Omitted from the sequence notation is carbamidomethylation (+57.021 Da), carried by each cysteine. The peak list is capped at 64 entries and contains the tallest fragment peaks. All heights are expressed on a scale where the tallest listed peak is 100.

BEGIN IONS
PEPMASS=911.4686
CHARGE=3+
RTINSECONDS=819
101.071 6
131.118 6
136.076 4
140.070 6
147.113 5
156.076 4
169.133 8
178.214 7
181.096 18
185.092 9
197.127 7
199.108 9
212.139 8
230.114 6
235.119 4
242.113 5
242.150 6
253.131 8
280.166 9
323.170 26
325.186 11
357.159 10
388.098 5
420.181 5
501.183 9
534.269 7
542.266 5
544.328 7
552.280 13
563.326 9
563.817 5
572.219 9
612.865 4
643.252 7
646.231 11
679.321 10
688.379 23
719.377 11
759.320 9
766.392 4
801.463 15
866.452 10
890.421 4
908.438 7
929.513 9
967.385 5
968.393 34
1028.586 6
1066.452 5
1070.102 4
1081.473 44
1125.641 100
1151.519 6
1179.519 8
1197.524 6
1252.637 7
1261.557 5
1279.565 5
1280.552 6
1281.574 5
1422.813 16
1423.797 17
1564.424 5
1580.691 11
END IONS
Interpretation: QTPPQPMQCELPTVPVQIGSHFLK 99%
PTMs: only the fixed ones
Formula: C122H194N32O35S2
Calculated mass: 2731.3826 Da
Error: +0.5 ppm
Matched intensity: 48%
Bond coverage: 13 of 23
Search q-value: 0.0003
Neutral mass: 2731.384 Da
Interpreted peaks:
y1: 147.11
y4: 544.33
y6: 688.38
y7: 801.46
y8: 929.51
y9: 1028.59
y10: 1125.64
y10 2+: 563.33
y11 2+: 612.87
y13: 1422.81
b2: 230.11
b5: 552.28
b8: 908.44
b10: 1197.52
b5-H2O: 534.27
b8-H2O: 890.42
a1: 101.07
int(PPQ): 323.17
int(PVQ): 325.19
int(QPM): 357.16
int(PMQCE): 646.23
int(PPQPMQ): 679.32
int(PMQCEL): 759.32

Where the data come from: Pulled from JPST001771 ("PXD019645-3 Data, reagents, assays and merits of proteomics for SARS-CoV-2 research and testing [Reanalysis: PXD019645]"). Recorded for this sample: material: cells. The peptides come from proteins digested with trypsin. Instrument of acquisition: Orbitrap Fusion Lumos.